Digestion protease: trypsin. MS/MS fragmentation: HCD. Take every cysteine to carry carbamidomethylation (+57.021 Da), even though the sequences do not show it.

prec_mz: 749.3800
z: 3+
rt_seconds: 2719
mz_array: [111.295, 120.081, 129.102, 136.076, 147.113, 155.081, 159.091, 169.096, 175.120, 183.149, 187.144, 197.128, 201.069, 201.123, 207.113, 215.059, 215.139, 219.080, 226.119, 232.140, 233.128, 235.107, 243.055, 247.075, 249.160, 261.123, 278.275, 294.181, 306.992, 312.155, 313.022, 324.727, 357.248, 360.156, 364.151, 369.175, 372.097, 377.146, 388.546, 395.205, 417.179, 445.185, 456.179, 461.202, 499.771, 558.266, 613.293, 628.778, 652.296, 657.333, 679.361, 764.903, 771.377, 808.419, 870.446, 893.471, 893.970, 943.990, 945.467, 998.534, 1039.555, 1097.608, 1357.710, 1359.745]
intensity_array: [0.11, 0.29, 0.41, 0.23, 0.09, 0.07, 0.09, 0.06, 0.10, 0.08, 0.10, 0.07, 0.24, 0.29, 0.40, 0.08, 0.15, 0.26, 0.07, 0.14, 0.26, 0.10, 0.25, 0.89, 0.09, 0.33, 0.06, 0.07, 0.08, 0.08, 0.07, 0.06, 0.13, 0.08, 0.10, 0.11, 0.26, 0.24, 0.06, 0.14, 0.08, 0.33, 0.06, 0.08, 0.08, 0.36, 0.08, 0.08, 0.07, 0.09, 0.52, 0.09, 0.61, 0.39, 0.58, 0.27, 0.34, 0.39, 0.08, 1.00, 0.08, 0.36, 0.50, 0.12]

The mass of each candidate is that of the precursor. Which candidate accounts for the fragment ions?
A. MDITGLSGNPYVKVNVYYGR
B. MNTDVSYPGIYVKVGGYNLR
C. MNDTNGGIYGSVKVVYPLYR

Best fit: A
Number of matched b and y ions: 19 for A, 2 for B and 1 for C.

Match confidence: very strong
Peak labels: 998.534 (y8), 247.075 (b2), 771.377 (y6), 870.446 (y7), 679.361 (y11(2+)), 1357.710 (y11), 808.419 (y14(2+)), 943.990 (y17(2+)), 558.266 (y4), 1097.608 (y9), 893.970 (y16(2+) M+1), 261.123 (int(PY)), 201.123 (int(LS)), 893.471 (y16(2+)), 233.128 (int(PY-CO)), 219.080 (a2), 136.076 (immonium Y), 215.139 (int(IT)), 395.205 (y3), 232.140 (y2), 175.120 (y1), 187.144 (int(IT-CO)), 657.333 (y5), 764.903 (y13(2+)), 360.156 (b3), 461.202 (b4), 499.771 (y8(2+)), 613.293 (b6-H2O), 197.128 (int(IT-H2O))